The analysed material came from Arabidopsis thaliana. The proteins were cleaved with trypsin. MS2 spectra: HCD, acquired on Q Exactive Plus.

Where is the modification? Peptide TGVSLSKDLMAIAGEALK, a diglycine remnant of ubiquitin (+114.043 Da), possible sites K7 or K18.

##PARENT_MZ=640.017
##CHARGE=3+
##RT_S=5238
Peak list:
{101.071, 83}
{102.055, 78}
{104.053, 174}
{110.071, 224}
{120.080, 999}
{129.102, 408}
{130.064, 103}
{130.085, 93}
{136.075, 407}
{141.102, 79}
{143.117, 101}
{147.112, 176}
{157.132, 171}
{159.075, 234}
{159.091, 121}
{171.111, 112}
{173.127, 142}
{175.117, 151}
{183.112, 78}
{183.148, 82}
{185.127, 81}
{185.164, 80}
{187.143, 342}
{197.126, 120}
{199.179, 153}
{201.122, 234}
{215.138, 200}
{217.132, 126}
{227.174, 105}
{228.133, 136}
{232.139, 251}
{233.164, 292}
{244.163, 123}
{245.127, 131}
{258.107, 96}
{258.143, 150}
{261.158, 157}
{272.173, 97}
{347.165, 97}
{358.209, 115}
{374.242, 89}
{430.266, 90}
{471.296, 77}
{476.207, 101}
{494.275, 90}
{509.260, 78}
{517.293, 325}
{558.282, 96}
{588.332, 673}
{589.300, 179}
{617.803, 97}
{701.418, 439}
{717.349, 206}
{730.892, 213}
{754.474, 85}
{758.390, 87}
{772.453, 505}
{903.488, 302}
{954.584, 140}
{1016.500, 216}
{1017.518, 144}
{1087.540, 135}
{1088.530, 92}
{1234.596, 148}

It sits on K7: TGVSLSK[GG]DLMAIAGEALK. When tested against y6 at 588.332, y7 at 701.418 and y8 at 772.453, the placement at K7 holds and the placement at K18 does not.

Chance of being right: 99%
Ion assignments: 102.055: immonium E, 104.053: immonium M, 129.102: y1-H2O, 130.085: y1-NH3, 147.112: y1, 159.075: b2, 258.107: internal AGE, 258.143: b3, 517.293: y5, 558.282: internal LSK[GG]D, 588.332: y6, 701.418: y7, 730.892: y13^2, 772.453: y8, 903.488: y9